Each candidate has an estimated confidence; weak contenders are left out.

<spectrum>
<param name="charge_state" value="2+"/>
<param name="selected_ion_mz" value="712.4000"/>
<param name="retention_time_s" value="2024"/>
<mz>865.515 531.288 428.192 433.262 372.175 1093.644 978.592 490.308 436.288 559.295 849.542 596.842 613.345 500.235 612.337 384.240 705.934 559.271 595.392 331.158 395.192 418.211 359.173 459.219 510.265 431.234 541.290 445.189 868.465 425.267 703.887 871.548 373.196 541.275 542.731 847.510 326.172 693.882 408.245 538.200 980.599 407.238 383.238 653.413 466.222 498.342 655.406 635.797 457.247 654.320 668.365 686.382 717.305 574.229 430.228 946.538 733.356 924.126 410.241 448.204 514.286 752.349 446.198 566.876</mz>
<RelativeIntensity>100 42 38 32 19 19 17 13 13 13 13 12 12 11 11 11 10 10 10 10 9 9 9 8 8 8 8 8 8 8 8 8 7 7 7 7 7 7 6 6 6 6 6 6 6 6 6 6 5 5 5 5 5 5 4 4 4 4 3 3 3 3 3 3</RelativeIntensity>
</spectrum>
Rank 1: SIMGGLPPLKPGEK (very likely, 90%)
Mods: none
Formula: C64H110N16O18S
Calculated monoisotopic mass: 1422.7905 Da
Intensity explained: 41%
Cleavages seen: 4 of 13
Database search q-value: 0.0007
Protein match: Uncharacterized protein (CCNA_02197, A0A0H3C8G3)
Observed mass: 1422.785 Da
Peaks accounted for: 359.173 [internal-IMGG] | 418.211 [a5] | 428.192 [b5-18] | 430.228 [y4] | 433.262 [y8^2] | 436.288 [internal-PPLK] | 446.198 [b5] | 541.275 [b6-18] | 541.290 [y5-17] | 559.295 [b6] | 612.337 [y12^2] | 703.887 [p-17^2] | 847.510 [y8-18] | 865.515 [y8] | 978.592 [y9]

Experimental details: The biological source of the sample is Caulobacter vibrioides NA1000. Sample conditions: strain: NA1000; medium: PYE. Protein cleavage by trypsin. Spectra from timsTOF Pro.